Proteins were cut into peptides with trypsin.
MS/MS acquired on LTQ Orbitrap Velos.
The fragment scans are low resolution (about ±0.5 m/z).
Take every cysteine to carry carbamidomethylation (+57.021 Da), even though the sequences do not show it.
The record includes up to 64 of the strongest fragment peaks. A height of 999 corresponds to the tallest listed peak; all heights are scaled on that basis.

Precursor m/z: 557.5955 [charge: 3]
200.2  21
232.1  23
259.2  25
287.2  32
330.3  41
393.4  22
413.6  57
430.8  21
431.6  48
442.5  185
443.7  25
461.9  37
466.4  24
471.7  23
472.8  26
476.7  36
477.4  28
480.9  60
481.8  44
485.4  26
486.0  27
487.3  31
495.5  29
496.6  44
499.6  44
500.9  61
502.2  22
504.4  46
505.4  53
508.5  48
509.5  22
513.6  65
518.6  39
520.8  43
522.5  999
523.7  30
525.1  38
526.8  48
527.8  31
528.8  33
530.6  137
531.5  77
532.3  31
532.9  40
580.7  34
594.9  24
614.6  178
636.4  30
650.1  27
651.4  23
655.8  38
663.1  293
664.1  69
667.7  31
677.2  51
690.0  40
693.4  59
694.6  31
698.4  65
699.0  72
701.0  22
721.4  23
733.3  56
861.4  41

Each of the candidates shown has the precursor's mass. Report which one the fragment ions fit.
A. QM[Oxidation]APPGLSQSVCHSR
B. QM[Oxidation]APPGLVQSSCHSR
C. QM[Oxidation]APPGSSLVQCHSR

B: QM[Oxidation]APPGLVQSSCHSR. b and y ions matched in the spectrum: 6 for A, 9 for B and 6 for C.

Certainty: 0.98
Matched peaks: y6 (733.3) | y7 +Q (861.4) | y11^2 (614.6) | y12^2 +P (663.1) | y12^3 (442.5)